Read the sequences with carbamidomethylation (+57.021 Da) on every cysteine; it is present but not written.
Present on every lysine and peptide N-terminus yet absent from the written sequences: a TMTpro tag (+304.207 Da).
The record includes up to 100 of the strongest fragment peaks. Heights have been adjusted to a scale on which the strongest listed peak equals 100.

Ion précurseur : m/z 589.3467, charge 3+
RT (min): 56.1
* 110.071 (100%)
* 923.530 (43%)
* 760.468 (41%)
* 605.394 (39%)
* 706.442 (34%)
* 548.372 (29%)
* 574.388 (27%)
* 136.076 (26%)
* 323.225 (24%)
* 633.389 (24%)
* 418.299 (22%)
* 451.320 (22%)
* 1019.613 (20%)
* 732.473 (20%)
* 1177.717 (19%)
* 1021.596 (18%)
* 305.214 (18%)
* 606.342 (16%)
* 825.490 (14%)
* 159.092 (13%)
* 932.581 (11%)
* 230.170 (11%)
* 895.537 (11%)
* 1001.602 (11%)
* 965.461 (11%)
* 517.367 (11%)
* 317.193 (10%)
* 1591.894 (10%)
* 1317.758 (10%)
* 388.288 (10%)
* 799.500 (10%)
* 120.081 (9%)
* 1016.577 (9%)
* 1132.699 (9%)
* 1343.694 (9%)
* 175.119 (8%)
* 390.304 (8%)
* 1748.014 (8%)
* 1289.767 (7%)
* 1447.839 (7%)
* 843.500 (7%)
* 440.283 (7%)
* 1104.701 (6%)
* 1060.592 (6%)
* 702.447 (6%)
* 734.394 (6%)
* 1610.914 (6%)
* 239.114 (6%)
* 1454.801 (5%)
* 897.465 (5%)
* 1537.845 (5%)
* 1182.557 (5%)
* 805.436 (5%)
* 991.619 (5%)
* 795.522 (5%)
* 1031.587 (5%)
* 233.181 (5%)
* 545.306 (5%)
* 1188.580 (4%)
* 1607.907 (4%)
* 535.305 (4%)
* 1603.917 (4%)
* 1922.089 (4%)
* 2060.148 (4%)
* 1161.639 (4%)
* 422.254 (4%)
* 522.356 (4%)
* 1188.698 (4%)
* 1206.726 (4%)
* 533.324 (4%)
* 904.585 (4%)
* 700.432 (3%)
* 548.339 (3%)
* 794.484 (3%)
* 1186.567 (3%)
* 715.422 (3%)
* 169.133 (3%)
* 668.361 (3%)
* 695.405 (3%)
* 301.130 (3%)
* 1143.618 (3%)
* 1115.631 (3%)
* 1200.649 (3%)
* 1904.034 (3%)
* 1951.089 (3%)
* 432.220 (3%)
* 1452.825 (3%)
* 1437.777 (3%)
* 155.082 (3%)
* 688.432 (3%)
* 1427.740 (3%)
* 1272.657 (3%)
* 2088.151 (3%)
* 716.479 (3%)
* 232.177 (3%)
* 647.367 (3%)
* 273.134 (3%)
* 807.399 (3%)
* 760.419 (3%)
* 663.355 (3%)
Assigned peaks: {"451.320": "y1", "548.372": "y2", "605.394": "y3", "706.442": "y4", "843.500": "y5", "422.254": "y5^2+", "418.299": "b1", "517.367": "b2", "574.388": "b3", "760.468": "b4", "923.530": "b5", "1060.592": "b6", "1161.639": "b7", "688.432": "y4-18", "825.490": "y5-18", "1143.618": "b7-18", "1200.649": "b8-18", "390.304": "a1", "732.473": "a4", "895.537": "a5", "155.082": "int(GP)", "239.114": "int(HT)", "273.134": "int(YH-28)", "301.130": "int(YH)", "110.071": "imm H", "136.076": "imm Y", "159.092": "imm W", "305.214": "tag ion"}
Proposed peptide: IVGWYHTGPK (confident)
Elemental formula: C72[13C]14H130N16[15N]4O19; Precursor error: +0.6 ppm; Share of listed intensity explained: 52%; Protein: Proteasome 26S subunit, non-ATPase 7 (Psmd7, D4AEH3); Order taken from the database: none

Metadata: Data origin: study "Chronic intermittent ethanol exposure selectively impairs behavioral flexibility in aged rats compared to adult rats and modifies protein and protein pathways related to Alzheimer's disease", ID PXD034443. The sample originates from Rattus norvegicus. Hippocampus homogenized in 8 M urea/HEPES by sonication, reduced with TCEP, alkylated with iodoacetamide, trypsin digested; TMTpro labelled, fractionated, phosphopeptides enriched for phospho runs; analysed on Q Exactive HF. Sample conditions: material: hippocampus; time: young adult (8 weeks old at start); tmt mix: ethanol gavage and water gavage rats; fraction: 21. Proteins were proteolysed with trypsin. The experiment used Q Exactive HF as its mass spectrometer.